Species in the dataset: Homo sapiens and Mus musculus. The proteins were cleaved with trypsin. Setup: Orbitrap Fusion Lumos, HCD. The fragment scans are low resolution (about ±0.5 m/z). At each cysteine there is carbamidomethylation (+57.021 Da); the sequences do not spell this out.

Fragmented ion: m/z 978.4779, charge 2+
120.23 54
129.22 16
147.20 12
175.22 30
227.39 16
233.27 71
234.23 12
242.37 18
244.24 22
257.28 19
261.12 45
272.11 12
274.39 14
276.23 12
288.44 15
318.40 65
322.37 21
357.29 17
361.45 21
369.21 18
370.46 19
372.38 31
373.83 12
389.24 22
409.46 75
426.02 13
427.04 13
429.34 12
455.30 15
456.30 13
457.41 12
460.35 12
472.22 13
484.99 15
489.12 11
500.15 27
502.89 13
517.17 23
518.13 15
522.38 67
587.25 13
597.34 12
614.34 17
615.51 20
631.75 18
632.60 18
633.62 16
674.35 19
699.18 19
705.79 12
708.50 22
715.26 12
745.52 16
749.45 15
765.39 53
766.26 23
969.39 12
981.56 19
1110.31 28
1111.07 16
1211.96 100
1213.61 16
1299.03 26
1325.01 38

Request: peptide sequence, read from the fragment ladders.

Given a precursor m/z of 978.4779 and a charge of 2+, the neutral mass equals 1954.941 Da.

y ions, from the C-terminus, starting at water plus a proton (19.018):
y1 175.22: +156.20 = R
y2 322.37: +147.15 = F
y3 409.46: +87.09 = S
y4 522.38: +112.92 = L/I
y5 708.50: +186.12 = W
y6 765.39: +56.89 = G
y8 981.56: +216.17 = a gap that fits D + T, or E + S (order open)
y10 1211.96: +230.40 = a gap that fits D + D, or E + T, or M + V (order open)
y11 1325.01: +113.05 = L/I
From the final y ion to the whole peptide (MH+): 630.94 = an unassigned stretch

b ions read from the N-terminal end; the starting point is a proton (1.007):
b2 261.12: +260.11 = a gap that fits E + M, or F + L/I, or L/I + M(+15.99), or P + Y (order open)
b3 318.40: +57.28 = G
b4 389.24: +70.84 = A
b5 517.17: +127.93 = K/Q
b7 745.52: +228.35 = a gap that fits D + L/I, or E + V, or M + P, or N + N (order open)

Joining the ladders at b 517.17 and y 1325.01: 114.78 = D

The steps fix {260.11}GA(K/Q)DL{230.40}{216.17}GWLSFR, where a mass stands for residues that they leave open. Each L may be isoleucine.

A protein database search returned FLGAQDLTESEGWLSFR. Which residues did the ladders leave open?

The gap of 260.11 is FL, calculated 260.152.
The gap of 230.40 is TE, calculated 230.090.
The gap of 216.17 is SE, calculated 216.075.
Its calculated mass is 1954.942 Da, and the precursor gives 1954.941.

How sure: high
Fragment assignments: 175.22 is y(1), 233.27 is a(2), 261.12 is b(2), 318.40 is b(3), 322.37 is y(2), 361.45 is a(4), 389.24 is b(4), 409.46 is y(3), 517.17 is b(5), 522.38 is y(4), 614.34 is b(6)-H2O, 615.51 is b(6)-NH3, 708.50 is y(5), 745.52 is b(7), 765.39 is y(6), 766.26 is y(6) isotope, 969.39 is p-H2O²⁺, 981.56 is y(8), 1211.96 is y(10), 1325.01 is y(11)